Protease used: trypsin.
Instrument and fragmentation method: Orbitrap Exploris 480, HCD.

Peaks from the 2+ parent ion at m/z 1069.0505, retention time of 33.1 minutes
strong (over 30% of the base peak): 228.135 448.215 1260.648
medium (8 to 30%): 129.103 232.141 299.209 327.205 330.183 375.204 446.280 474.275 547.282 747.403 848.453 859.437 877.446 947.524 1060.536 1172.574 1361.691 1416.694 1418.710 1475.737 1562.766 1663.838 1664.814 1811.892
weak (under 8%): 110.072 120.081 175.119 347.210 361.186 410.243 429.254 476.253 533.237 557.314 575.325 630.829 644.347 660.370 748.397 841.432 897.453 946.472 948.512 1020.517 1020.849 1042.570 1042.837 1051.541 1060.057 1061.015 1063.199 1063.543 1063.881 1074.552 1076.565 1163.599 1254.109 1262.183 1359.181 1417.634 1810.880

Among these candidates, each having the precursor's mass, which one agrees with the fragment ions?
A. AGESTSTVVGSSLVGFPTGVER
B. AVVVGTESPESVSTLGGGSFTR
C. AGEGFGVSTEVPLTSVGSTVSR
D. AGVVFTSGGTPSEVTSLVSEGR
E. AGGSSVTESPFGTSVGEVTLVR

Choice D (AGVVFTSGGTPSEVTSLVSEGR). b and y ions matched in the spectrum: 1 for A, 1 for B, 1 for C, 24 for D and 1 for E.

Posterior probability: 0.99
Matched peaks:
175.119 y1
232.141 y2
361.186 y3
448.215 y4
547.282 y5
660.370 y6
747.403 y7
848.453 y8
947.524 y9
1076.565 y10
1163.599 y11
1260.648 y12
630.829 y12++
1361.691 y13
1418.710 y14
1475.737 y15
1562.766 y16
1663.838 y17
1810.880 y18
228.135 b3
327.205 b4
474.275 b5
575.325 b6
877.446 b10
946.472 y19-H2O++
557.314 b6-H2O
644.347 b7-H2O
859.437 b10-H2O
1172.574 b13-H2O
299.209 a4
446.280 a5
1060.057 precursor-H2O++
1060.536 precursor-NH3++
120.081 imm F
1811.892 y18 isotope